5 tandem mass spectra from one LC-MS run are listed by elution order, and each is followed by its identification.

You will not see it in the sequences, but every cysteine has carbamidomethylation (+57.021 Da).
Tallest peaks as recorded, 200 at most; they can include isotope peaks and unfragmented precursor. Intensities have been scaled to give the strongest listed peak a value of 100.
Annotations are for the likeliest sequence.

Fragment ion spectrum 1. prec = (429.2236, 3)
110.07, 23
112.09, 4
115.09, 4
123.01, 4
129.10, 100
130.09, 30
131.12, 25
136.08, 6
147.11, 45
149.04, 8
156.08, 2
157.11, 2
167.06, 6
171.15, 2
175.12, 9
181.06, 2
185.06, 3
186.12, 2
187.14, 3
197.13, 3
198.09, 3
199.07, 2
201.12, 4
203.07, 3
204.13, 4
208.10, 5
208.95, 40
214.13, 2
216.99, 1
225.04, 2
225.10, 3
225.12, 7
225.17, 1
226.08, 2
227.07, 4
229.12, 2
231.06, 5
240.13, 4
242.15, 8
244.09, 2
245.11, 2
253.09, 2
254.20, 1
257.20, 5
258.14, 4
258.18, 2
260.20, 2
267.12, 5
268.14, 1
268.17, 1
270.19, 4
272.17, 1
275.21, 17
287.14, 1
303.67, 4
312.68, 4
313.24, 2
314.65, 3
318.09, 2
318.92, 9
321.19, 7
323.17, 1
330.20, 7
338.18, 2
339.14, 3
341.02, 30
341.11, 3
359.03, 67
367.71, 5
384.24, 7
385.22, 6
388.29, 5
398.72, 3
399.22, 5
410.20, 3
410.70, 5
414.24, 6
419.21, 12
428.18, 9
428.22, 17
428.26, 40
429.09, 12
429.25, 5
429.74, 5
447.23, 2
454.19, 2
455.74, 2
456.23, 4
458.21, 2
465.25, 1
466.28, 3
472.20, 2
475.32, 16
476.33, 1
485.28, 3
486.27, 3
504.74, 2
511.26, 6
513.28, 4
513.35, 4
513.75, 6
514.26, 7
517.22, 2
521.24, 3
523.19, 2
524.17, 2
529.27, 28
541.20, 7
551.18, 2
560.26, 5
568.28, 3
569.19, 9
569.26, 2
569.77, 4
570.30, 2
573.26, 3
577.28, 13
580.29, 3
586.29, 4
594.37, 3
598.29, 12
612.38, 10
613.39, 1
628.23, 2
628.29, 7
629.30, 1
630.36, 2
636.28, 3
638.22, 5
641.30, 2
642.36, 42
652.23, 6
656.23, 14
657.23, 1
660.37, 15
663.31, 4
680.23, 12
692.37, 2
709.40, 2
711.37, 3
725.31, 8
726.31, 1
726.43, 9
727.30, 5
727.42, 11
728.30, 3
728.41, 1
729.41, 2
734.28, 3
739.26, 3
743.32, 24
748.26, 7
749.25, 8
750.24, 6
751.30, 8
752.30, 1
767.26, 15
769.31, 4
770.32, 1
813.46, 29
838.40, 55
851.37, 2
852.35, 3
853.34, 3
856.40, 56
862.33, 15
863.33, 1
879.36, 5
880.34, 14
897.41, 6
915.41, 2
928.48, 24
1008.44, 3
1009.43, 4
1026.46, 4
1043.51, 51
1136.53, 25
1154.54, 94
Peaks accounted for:
  110.07 Imm-H
  129.10 y1-H2O
  130.09 y1-NH3
  147.11 y1
  225.12 b2-NH3
  242.15 b2
  257.20 y2-H2O
  258.18 y2-NH3
  275.21 y2
  318.09 internal DDS
  338.18 internal HSI
  339.14 internal SNH
  388.29 y3
  398.72 y7-NH3 2+
  399.22 y7-NH3 2+ isotope
  455.74 y8-H2O 2+
  456.23 y8-NH3 2+
  466.28 internal HSIK
  472.20 b4
  475.32 y4
  476.33 y4 isotope
  513.75 y9-NH3 2+
  577.28 y10-H2O 2+
  586.29 y10 2+
  594.37 y5-H2O
  612.38 y5
  613.39 y5 isotope
  709.40 y6-NH3
  726.43 y6
  813.46 y7
  879.36 b8-H2O
  880.34 b8-NH3
  928.48 y8
  1043.51 y9
  1154.54 y10-NH3
Sequence: LQDDSNHSIKK selected as M+1 - 99%
Precursor neutral mass: 1284.649 Da (M+1 peak)
Order taken from the database: none

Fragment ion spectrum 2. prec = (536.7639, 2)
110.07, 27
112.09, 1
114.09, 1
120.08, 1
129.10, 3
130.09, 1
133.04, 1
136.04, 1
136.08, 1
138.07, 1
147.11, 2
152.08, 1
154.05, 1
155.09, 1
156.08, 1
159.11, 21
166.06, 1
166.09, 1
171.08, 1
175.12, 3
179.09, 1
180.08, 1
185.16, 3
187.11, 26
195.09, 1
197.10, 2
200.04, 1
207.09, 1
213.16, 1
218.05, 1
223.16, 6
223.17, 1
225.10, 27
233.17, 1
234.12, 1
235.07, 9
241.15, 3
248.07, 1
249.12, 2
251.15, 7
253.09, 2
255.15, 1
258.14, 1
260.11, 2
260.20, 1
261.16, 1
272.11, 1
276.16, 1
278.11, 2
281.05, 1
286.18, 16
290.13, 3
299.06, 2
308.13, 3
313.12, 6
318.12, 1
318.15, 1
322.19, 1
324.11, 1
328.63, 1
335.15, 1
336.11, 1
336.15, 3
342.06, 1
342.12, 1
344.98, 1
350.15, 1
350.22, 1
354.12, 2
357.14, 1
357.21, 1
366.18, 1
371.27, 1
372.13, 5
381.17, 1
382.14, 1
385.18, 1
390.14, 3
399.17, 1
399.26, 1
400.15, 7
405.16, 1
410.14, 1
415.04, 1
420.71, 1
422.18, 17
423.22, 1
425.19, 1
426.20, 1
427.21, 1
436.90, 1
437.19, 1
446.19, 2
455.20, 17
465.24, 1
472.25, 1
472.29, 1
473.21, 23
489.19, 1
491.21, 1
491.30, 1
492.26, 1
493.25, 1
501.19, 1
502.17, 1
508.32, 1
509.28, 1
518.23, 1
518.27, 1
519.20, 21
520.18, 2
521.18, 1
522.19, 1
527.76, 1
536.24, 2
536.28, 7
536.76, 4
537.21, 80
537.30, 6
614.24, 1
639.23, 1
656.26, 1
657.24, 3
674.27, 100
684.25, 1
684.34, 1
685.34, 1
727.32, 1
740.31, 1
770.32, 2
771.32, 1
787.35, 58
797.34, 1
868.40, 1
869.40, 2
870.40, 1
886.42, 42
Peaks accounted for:
  110.07 Imm-H
  112.09 Imm-R-NH3
  133.04 Imm-C(cam)
  159.11 a2
  175.12 y1
  185.16 internal VI-CO
  187.11 b2
  213.16 internal VI
  223.16 internal IH-CO
  225.10 internal HD-CO
  248.07 internal SC
  251.15 internal IH
  253.09 internal HD
  286.18 b3
  318.12 y2-NH3
  328.63 y5-H2O 2+
  335.15 y2
  350.22 internal VIH
  366.18 internal IHD
  371.27 a4
  385.18 y6-H2O 2+
  399.26 b4
  405.16 y3-NH3
  422.18 y3
  465.24 internal VIHD
  493.25 y8 2+
  519.20 y4-H2O
  520.18 y4-NH3
  521.18 y4-NH3 isotope
  527.76 p-H2O 2+
  536.76 p 2+
  656.26 y5-H2O
  657.24 y5-NH3
  674.27 y5
  770.32 y6-NH3
  771.32 y6-NH3 isotope
  787.35 y6
  868.40 y7-H2O
  869.40 y7-NH3
  870.40 y7-NH3 isotope
  886.42 y7
Sequence: SVVIHDSCR - 99%
Precursor neutral mass: 1071.513 Da
Order taken from the database: H5-D6

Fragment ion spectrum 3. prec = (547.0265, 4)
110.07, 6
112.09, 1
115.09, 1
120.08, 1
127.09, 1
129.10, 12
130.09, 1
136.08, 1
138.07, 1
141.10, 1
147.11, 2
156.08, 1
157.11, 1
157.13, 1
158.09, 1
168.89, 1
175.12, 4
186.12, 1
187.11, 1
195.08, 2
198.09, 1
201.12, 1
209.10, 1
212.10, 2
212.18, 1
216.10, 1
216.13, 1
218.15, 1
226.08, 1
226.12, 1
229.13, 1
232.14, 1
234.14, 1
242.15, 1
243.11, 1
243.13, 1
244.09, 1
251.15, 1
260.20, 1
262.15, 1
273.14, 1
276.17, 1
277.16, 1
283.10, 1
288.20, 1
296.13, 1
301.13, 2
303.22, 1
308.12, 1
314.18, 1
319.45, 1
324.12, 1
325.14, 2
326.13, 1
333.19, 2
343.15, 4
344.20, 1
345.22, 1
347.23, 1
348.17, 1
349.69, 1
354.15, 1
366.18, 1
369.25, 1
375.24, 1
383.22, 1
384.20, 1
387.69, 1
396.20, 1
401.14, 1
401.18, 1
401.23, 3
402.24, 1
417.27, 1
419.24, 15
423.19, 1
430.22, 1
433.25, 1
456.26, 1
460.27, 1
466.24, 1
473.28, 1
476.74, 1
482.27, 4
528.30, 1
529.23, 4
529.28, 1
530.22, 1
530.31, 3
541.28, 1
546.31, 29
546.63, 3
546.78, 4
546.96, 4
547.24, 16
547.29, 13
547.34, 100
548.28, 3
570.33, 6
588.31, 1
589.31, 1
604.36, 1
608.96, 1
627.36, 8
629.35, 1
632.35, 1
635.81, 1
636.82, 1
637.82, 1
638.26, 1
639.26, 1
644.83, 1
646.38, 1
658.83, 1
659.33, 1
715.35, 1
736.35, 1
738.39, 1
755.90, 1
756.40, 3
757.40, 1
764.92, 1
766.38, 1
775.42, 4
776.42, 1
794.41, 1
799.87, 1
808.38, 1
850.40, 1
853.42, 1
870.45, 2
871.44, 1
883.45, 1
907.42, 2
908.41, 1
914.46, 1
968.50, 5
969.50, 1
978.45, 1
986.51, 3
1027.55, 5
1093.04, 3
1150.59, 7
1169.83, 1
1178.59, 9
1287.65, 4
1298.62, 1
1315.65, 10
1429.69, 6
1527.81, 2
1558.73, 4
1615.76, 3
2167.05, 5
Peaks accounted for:
  110.07 Imm-H
  112.09 Imm-R-NH3
  157.11 y1-H2O
  158.09 y1-NH3
  175.12 y1
  232.14 y2
  277.16 y5-NH3 2+
  314.18 y6 2+
  345.22 y3
  401.18 b3
  456.26 y4-NH3
  473.28 y4
  530.22 b4
  570.33 y5
  627.36 y6
  715.35 b12 2+
  738.39 y7-H2O
  755.90 y14-NH3 2+
  756.40 y7
  757.40 y7 isotope
  799.87 b14-NH3 2+
  808.38 b14 2+
  853.42 y8-NH3
  870.45 y8
  1093.04 p 2+
  1150.59 a10
  1178.59 b10
  1287.65 a11
  1298.62 b11-NH3
  1315.65 b11
  1429.69 b12
  1527.81 y14
  1558.73 b13
  1615.76 b14
Sequence: RDEEQPARPVHNEGPQIGR - 99%
Precursor neutral mass: 2184.077 Da
Order taken from the database: R1-E3, P6-V10

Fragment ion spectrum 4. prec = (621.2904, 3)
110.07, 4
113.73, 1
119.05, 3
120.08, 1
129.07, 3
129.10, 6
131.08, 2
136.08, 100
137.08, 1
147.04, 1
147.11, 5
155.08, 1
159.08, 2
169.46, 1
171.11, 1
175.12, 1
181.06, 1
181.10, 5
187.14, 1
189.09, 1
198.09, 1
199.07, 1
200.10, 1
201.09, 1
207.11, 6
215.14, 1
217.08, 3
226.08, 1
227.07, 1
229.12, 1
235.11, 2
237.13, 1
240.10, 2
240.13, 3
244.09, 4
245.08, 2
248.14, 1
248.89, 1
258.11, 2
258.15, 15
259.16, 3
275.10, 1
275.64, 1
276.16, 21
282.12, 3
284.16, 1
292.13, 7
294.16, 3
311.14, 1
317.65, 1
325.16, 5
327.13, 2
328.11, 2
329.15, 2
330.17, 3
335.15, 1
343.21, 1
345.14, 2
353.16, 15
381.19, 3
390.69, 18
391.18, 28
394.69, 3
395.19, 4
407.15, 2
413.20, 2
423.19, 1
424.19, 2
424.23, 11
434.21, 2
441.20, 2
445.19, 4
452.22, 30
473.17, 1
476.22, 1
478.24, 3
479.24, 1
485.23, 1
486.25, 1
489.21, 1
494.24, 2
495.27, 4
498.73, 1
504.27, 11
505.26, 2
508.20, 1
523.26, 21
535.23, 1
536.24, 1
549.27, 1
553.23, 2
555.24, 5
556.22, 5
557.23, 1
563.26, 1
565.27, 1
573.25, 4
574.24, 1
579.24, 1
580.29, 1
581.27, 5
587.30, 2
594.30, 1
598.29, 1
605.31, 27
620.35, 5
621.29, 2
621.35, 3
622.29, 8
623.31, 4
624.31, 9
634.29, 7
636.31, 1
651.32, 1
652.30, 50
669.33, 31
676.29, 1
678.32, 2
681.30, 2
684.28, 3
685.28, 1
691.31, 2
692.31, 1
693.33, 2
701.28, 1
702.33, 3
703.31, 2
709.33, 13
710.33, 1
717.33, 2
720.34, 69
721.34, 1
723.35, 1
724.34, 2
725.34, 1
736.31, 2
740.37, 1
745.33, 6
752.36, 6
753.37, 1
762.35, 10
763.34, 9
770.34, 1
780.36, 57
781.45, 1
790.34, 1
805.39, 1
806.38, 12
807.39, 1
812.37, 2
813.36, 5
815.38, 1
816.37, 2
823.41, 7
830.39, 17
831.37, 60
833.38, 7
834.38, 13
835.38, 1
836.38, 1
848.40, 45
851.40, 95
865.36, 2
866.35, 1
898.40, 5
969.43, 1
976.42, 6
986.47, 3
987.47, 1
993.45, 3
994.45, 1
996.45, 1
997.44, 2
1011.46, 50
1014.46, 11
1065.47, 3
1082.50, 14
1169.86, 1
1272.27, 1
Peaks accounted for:
  110.07 Imm-H
  129.10 y1-H2O
  131.08 a2
  136.08 Imm-Y
  137.08 Imm-Y isotope
  147.11 y1
  159.08 b2
  171.11 internal VA
  187.14 internal TL-CO
  189.09 internal DT-CO
  198.09 b3-H2O
  199.07 internal DT-H2O
  200.10 internal QA
  201.09 internal AE
  207.11 internal AY-CO
  215.14 internal TL
  217.08 internal DT
  227.07 internal DE-H2O
  229.12 internal LD
  235.11 internal AY
  237.13 internal HV
  240.10 internal EQ-H2O
  244.09 internal QD
  245.08 internal DE
  258.11 internal EQ
  258.15 y2-H2O
  276.16 y2
  282.12 internal SGH
  292.13 internal YQ
  294.16 y5-H2O 2+
  311.14 internal AEQ-H2O
  317.65 b7-H2O 2+
  325.16 a4
  327.13 internal QDT-H2O
  329.15 internal AEQ
  330.17 internal DTL
  335.15 b4-H2O
  345.14 internal QDT
  353.16 b4
  381.19 internal SGHV
  390.69 b8 2+
  391.18 y3
  407.15 internal YQD
  424.23 a5
  434.21 b5-H2O
  445.19 internal DTLD
  452.22 b5
  486.25 y4-H2O
  495.27 a6
  498.73 b10-H2O 2+
  504.27 y4
  508.20 internal YQDT
  523.26 b6
  563.26 b11-NH3 2+
  587.30 y5-H2O
  605.31 y5
  621.29 p 3+
  624.31 a7
  634.29 b7-H2O
  652.30 b7
  702.33 y6-H2O
  703.31 y6-NH3
  720.34 y6
  721.34 y6 isotope
  762.35 b8-H2O
  763.34 b8-NH3
  780.36 b8
  815.38 y14-NH3 2+
  823.41 a9
  830.39 y7-H2O
  831.37 y7-NH3
  833.38 b9-H2O
  834.38 b9-NH3
  835.38 b9-NH3 isotope
  836.38 b9-NH3 2nd isotope
  848.40 y7
  851.40 b9
  986.47 a10
  987.47 a10 isotope
  993.45 y8-H2O
  994.45 y8-H2O isotope
  996.45 b10-H2O
  997.44 b10-NH3
  1011.46 y8
  1014.46 b10
  1065.47 y9-NH3
  1082.50 y9
Sequence: ASGHVAEQAYQDTLDEK - 99%
Precursor neutral mass: 1860.849 Da
Order taken from the database: A1-S2, G3-H4

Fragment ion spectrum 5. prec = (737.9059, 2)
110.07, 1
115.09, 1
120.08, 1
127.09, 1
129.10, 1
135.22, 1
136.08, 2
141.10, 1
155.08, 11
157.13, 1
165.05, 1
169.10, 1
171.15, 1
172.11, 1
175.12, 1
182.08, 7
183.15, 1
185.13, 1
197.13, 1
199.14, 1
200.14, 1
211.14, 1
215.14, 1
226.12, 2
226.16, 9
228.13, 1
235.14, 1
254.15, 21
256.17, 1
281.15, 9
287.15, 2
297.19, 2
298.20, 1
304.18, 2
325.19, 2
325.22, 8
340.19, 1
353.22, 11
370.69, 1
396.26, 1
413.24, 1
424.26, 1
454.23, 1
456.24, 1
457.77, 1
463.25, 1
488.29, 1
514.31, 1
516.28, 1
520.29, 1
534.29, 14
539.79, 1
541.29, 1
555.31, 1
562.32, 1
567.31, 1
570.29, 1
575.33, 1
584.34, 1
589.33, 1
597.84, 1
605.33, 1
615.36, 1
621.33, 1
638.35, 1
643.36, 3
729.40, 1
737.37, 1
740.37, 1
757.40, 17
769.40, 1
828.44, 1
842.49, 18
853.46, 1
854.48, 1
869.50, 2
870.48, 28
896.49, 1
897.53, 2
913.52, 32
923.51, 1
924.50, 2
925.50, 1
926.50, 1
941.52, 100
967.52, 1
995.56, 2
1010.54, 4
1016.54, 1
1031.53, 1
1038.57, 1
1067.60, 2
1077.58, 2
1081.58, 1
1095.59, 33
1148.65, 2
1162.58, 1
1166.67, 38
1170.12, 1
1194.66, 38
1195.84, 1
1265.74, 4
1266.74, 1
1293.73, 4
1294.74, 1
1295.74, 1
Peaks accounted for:
  120.08 Imm-F
  127.09 internal PG-CO
  136.08 Imm-Y
  141.10 internal AP-CO
  155.08 internal PG
  157.13 internal IA-CO
  169.10 internal AP
  171.15 internal VV-CO
  182.08 y1
  183.15 internal PI-CO
  185.13 internal IA
  199.14 internal VV
  200.14 internal NI-CO
  211.14 internal PI
  226.12 internal APG
  228.13 internal NI
  254.15 internal PGV
  256.17 internal GVV
  281.15 y2
  287.15 b2-NH3
  304.18 b2
  325.19 internal APGV
  340.19 internal PIE
  353.22 internal PGVV
  370.69 b6-NH3 2+
  454.23 internal PIEN
  514.31 b4
  534.29 y5
  539.79 b10-NH3 2+
  567.31 internal PIENI
  589.33 b11-NH3 2+
  597.84 b11 2+
  605.33 y6
  615.36 a5
  638.35 internal PIENIA
  643.36 b5
  729.40 a6
  740.37 b6-NH3
  757.40 b6
  842.49 a7
  853.46 b7-NH3
  870.48 b7
  913.52 a8
  923.51 b8-H2O
  924.50 b8-NH3
  925.50 b8-NH3 isotope
  926.50 b8-NH3 2nd isotope
  941.52 b8
  1038.57 b9
  1067.60 a10
  1077.58 b10-H2O
  1095.59 b10
  1166.67 a11
  1194.66 b11
  1265.74 a12
  1266.74 a12 isotope
  1293.73 b12
Sequence: FRPIENIAPGVVY - 99%
Precursor neutral mass: 1473.797 Da
Order taken from the database: F1-R2, P3-I4

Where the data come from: Cell-free extracts and soluble and membrane fractions from cultures grown on H2 with tetrachloroethene were analysed by discovery shotgun proteomics. These runs guided peptide selection for a targeted, heavy-peptide quantification. The digest was prepared with trypsin. Mass spectrometer: Orbitrap Exploris 480.